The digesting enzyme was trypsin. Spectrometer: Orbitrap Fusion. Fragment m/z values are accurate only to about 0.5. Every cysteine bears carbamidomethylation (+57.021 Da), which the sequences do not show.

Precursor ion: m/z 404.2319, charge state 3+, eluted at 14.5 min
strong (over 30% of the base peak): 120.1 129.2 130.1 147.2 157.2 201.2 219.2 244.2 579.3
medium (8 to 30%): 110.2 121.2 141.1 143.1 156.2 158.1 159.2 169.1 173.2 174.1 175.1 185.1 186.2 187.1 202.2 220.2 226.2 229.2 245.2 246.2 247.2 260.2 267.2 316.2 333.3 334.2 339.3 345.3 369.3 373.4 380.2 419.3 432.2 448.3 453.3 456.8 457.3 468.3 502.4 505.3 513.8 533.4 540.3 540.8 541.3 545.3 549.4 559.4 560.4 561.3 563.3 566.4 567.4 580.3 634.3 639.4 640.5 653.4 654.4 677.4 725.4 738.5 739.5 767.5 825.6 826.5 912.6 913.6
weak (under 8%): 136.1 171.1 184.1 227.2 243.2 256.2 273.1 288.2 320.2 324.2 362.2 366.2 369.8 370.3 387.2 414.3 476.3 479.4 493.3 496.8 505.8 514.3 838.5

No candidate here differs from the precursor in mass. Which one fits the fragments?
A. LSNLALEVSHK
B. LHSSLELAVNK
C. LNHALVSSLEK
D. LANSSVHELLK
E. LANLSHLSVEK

D, that is, LANSSVHELLK. Counting the matched b and y ions gives 6 for A, 5 for B, 6 for C, 18 for D and 8 for E.

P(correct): 0.99
Peak annotations:
ion	m/z
y_1+	147.2
a_2+	157.2
y_1-H2O+	129.2
y_5+	639.4
b_2+	185.1
y_8+	912.6
y_7+	825.6
y_4+	502.4
y_8++	456.8
y_6+	738.5
imm(H)	110.2
y_5+ 13C	640.5
y_2+	260.2
y_8+ 13C	913.6
y_3+	373.4
y_9++	513.8
y_7+ 13C	826.5
y_6+ 13C	739.5
y_10++	549.4
y_5++	320.2
b_8+	838.5
y_2-NH3+	243.2
b_9++	476.3
y_6++	369.8